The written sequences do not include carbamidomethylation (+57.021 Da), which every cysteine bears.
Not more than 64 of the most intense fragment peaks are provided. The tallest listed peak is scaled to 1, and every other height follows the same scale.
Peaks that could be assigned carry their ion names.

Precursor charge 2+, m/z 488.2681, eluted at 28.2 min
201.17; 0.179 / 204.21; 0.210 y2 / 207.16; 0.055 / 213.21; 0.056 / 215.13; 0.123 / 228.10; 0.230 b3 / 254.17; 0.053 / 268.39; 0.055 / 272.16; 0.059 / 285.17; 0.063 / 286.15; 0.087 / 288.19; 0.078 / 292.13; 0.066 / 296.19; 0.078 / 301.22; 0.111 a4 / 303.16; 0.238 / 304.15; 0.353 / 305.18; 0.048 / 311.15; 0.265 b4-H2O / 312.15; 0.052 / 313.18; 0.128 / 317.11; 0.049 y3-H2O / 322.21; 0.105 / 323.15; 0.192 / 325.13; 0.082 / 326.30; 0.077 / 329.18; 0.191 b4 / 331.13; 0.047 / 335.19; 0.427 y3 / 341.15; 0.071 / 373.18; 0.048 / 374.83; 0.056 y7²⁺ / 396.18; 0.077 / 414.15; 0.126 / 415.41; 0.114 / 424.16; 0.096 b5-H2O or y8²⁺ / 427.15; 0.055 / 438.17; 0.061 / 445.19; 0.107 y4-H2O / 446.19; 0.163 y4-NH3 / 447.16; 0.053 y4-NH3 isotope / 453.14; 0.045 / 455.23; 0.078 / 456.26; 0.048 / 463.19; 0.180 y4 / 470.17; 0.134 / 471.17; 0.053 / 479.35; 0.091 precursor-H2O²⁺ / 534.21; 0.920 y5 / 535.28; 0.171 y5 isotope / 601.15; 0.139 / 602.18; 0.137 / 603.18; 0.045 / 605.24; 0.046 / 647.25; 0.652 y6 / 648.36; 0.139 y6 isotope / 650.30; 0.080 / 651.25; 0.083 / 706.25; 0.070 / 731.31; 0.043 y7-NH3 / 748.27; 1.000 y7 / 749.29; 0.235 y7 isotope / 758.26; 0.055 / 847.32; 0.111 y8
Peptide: GAVTIAQMGK, probability 99%
Monoisotopic mass: 974.5219 Da
Error: -0.3 ppm
Backbone bonds with an ion: 7 of 9
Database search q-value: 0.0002
Protein match: 1-acyl-sn-glycerol-3-phosphate acyltransferase (plsC, O07584)
Observed mass: 974.522 Da
Order not shown by the fragments: G1-A2, G9-K10

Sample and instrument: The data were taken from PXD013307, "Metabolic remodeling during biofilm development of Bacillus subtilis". Sample species: Bacillus subtilis subsp. subtilis NCIB 3610 = ATCC 6051 = DSM 10. Sample details: strain: NCIB 3610; material: pellicle biofilm cells; time: 28 h. The sample was digested using trypsin. Fragmentation = HCD. Fragment masses are of low resolution, good to about 0.5 m/z.